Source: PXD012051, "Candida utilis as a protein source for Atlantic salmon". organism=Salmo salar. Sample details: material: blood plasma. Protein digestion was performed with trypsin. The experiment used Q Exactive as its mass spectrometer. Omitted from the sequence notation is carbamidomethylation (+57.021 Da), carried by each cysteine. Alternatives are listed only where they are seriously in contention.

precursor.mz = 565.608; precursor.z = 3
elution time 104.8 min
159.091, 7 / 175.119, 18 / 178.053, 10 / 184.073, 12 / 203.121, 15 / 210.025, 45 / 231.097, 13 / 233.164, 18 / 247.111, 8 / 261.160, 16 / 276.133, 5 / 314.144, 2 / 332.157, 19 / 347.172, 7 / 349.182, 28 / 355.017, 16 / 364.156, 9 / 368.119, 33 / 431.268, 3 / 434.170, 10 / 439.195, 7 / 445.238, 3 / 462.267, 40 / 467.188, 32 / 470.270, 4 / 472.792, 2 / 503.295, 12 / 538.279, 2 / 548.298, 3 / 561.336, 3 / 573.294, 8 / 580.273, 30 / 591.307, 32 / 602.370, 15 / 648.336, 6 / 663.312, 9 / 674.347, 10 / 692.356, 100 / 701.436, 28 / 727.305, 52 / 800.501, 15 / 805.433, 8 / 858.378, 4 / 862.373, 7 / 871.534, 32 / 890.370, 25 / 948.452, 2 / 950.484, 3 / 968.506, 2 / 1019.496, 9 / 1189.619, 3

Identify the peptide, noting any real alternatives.
DDHVLM(+15.99)YLTELSSR (confidence 0.99)

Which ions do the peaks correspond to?
175.119 y1 | 349.182 y3 | 462.267 y4 | 591.307 y5 | 692.356 y6 | 805.433 y7 | 968.506 y8 | 368.119 b3 | 467.188 b4 | 580.273 b5 | 727.305 b6 | 364.156 b6^2 | 890.370 b7 | 332.157 y3-17 | 445.238 y4-17 | 573.294 y5-18 | 674.347 y6-18 | 950.484 y8-18 | 663.312 b6-64 | 439.195 a4 | 862.373 a7 | 231.097 internal TE

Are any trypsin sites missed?
No missed sites.

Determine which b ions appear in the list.
b3, b4, b5, b6 and b7.

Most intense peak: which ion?
The peak at m/z 692.356 is y6: the last 6 residues (TELSSR), charge 1+.

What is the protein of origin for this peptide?
Alpha-2-macroglobulin (LOC106580921, A0A1S3NRT6), residues 1404 to 1417.